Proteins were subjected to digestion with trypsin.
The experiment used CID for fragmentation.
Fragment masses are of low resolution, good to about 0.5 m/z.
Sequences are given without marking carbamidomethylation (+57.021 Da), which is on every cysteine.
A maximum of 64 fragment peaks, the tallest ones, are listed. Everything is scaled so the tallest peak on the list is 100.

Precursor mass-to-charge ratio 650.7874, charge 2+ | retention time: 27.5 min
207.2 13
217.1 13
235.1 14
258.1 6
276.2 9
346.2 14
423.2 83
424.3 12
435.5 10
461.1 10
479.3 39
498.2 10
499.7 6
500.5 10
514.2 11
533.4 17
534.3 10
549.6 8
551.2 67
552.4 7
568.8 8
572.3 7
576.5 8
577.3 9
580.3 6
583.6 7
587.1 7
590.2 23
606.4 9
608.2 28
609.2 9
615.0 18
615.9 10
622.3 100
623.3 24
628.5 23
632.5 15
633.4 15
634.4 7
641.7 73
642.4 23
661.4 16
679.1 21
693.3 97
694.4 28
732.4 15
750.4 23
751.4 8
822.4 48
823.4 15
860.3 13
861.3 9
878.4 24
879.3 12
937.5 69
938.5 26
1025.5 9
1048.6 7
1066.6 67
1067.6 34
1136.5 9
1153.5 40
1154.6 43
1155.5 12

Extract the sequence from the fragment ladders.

At charge 2+, a precursor m/z of 650.7874 gives a neutral mass of 1299.560 Da.

y series | from C-terminus | start H2O + H+ (19.018):
y2 276.2: +257.2 = a gap that may be A + W, or C(+57.02) + P, or E + K/Q, or R + T (this step gives no order)
y3 423.2: +147.0 = F
y4 551.2: +128.0 = K/Q
y5 622.3: +71.1 = A
y6 693.3: +71.0 = A
y7 822.4: +129.1 = E
y8 937.5: +115.1 = D
y9 1066.6: +129.1 = E
y10 1153.5: +86.9 = S
Last y -> MH+ (whole peptide): 147.1 = F

b ladder, starting at 1.007 for a proton, read from the N-terminus:
b2 235.1: +234.1 = a gap that may be A + Y, or F + S, or H + P, or M(+15.99) + S (this step gives no order)
b4 479.3: +244.2 = a gap that may be D + E, or F + P, or L/I + M, or M(+15.99) + P (this step gives no order)
b5 608.2: +128.9 = E
b6 679.1: +70.9 = A
b7 750.4: +71.3 = A
b8 878.4: +128.0 = K/Q
b9 1025.5: +147.1 = F
b10 1154.6: +129.1 = E
MH+ less water exceeds the last b ion by 128.0, corresponding to K/Q

Peptide matched to the spectrum: FSEDEAAQFEK, computed mass 1299.562 Da. The steps do not tell K from Q, so the letters chosen there are not shown by the ladders.

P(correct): 99%
Assigned peaks: 276.2 y2+; 423.2 y3+; 551.2 y4+; 622.3 y5+; 693.3 y6+; 822.4 y7+; 937.5 y8+; 1066.6 y9+; 1153.5 y10+; 577.3 y10++; 235.1 b2+; 479.3 b4+; 608.2 b5+; 679.1 b6+; 750.4 b7+; 878.4 b8+; 1025.5 b9+; 1154.6 b10+; 258.1 y2-H2O+; 1048.6 y9-H2O+; 217.1 b2-H2O+; 346.2 b3-H2O+; 461.1 b4-H2O+; 590.2 b5-H2O+; 732.4 b7-H2O+; 860.3 b8-H2O+; 207.2 a2+; 580.3 a5+; 1136.5 y10-NH3+ or b10-H2O+; 641.7 p-H2O++; 424.3 y3+ isotope; 552.4 y4+ isotope; 609.2 b5+ isotope; 623.3 y5+ isotope; 694.4 y6+ isotope; 751.4 b7+ isotope; 823.4 y7+ isotope; 879.3 b8+ isotope; 938.5 y8+ isotope; 1067.6 y9+ isotope; 1155.5 b10+ isotope